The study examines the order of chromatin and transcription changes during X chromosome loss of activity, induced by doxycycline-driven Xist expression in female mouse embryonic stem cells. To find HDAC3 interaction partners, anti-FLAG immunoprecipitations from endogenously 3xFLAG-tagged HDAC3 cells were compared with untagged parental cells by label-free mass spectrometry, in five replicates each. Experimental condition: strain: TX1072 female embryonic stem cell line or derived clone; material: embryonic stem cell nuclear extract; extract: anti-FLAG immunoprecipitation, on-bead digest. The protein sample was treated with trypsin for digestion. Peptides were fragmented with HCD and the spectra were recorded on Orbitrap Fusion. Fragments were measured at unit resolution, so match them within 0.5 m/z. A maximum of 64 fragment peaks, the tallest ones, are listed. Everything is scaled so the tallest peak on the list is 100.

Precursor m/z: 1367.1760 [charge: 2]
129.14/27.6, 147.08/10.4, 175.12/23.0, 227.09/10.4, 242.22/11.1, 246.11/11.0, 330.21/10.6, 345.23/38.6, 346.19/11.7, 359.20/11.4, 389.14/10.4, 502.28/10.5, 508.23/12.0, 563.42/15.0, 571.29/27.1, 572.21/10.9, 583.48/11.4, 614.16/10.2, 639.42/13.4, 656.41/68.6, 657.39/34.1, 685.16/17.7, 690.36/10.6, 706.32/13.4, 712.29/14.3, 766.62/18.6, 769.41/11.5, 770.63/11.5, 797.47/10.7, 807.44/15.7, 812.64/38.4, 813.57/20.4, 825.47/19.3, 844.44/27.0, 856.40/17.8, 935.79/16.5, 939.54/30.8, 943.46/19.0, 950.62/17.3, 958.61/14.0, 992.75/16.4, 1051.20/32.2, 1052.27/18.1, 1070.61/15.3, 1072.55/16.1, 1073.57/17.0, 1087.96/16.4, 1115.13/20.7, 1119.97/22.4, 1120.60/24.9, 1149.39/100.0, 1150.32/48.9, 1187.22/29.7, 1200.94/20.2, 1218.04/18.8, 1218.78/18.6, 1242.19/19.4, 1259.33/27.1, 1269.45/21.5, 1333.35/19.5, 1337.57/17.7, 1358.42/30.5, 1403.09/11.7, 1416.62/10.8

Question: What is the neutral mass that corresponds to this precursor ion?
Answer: 2732.337 Da [(m/z − 1.00728) × 2].

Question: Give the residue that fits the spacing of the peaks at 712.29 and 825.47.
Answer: The difference is 113.18, which corresponds to leucine or isoleucine (L/I), residue mass 113.08.

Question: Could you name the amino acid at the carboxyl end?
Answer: Arginine (R).

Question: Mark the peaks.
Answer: {"y1 +R": 175.12, "y2 +A": 246.11, "y6": 656.41, "y7 +I": 769.41, "y8 +S": 856.40, "y9 +S": 943.46, "y10 +E": 1072.55, "y14": 1416.62, "y24 2+": 1259.33, "b4": 508.23, "b6 +GF": 712.29, "b7 +L": 825.47, "b9 +GG": 939.54, "y6-NH3": 639.42, "b7-H2O": 807.44, "a7": 797.47, "y3 or b3": 345.23, "precursor-H2O 2+": 1358.42, "y6 M+1": 657.39}

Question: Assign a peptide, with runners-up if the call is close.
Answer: TDKYGFLGGSQYSGSLESSIPVDVAR - secure

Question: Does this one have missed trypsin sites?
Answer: 1 found, after K3.

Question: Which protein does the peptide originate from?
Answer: TBC1 domain family member 10B (Tbc1d10b, Q8BHL3), residues 290 to 315.